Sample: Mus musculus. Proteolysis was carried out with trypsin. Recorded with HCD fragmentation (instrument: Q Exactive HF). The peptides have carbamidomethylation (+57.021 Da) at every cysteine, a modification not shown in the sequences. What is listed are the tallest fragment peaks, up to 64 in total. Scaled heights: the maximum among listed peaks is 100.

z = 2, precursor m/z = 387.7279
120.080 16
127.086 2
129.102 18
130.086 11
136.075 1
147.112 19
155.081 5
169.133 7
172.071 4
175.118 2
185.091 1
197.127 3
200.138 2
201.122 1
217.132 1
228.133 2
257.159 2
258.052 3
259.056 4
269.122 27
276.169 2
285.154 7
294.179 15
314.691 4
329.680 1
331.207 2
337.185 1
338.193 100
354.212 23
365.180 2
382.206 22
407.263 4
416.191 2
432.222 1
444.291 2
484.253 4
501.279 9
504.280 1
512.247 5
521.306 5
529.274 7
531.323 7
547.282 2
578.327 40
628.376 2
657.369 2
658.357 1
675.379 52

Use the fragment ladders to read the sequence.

Precursor record: m/z 387.7279 | charge 2+ | neutral mass 773.441 Da.

The y ladder begins at 19.018 (water plus a proton) and is read from the C-terminus:
y1 147.112: +128.094 = K
y2 294.179: +147.067 = F
y3 407.263: +113.084 = L/I
y4 521.306: +114.043 = N
y5 578.327: +57.021 = G
y6 675.379: +97.052 = P
From the final y ion to the full peptide (MH+): 99.07 = V

The peptide matched here is VPGNIFK; its mass is calculated as 773.444 Da. The masses do not tell L from I, so that choice is not read from the ladders.

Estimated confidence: near certain
Explained peaks: y6^2+ at 338.193 | y6 at 675.379 | y5 at 578.327 | internal PGN at 269.122 | internal PGNI at 382.206 | y1 at 147.112 | y1-H2O at 129.102 | imm F at 120.080 | y2 at 294.179 | y1-NH3 at 130.086 | internal GNI at 285.154 | internal PGNIF at 529.274 | a2 at 169.133 | y4 at 521.306 | internal PG at 155.081 | y3 at 407.263 | internal GN at 172.071 | b2 at 197.127 | y2-H2O at 276.169 | internal PG-CO at 127.086 | internal NI-CO at 200.138 | internal NI at 228.133 | internal GNIF at 432.222 | y6-NH3 at 658.357 | y6-NH3^2+ at 329.680 | y4-NH3 at 504.280